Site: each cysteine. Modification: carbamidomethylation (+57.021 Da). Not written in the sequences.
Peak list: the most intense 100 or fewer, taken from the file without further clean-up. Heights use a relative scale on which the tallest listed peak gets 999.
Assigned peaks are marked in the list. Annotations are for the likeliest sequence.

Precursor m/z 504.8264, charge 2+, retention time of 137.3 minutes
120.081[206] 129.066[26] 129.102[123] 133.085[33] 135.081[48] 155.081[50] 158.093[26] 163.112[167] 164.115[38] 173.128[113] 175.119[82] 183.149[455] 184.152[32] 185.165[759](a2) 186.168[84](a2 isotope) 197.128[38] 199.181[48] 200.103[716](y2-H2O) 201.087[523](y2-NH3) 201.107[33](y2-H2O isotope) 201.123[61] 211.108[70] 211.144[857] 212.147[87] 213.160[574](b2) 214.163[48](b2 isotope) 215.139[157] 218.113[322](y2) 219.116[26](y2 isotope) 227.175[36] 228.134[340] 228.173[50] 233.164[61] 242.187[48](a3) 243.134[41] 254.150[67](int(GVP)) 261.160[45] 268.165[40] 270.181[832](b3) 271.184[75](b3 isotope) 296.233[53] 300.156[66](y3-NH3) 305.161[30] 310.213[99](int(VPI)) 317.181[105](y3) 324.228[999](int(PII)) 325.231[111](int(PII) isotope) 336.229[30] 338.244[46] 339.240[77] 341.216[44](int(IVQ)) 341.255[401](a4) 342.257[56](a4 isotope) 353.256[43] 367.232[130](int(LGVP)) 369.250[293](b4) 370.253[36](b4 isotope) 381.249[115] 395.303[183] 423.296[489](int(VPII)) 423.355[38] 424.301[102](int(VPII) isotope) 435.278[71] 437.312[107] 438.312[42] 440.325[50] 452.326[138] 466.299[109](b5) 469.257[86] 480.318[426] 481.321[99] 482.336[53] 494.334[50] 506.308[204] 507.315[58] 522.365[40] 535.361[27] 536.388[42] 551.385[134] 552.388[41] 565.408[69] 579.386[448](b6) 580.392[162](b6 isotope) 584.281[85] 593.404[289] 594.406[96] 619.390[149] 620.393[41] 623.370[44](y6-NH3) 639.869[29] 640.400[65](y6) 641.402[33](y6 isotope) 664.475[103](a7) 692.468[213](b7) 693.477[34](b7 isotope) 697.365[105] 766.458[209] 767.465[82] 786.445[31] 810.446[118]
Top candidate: VLGVPIIVQA (0.99)
Formula: C48H85N11O12; Calculated mass: 1007.6379 Da; Matched intensity: 54%; Bond coverage: 7 of 9; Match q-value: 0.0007; Organism: Homo sapiens; Residues whose order the peaks leave open: V1-L2, Q9-A10

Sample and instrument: This one is from Homo sapiens. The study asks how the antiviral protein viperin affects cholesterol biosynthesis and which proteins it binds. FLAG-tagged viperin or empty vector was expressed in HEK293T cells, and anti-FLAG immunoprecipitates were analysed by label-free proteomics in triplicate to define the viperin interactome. The sample was digested using trypsin. The measurements used Orbitrap Fusion as the mass spectrometer and HCD for fragmentation.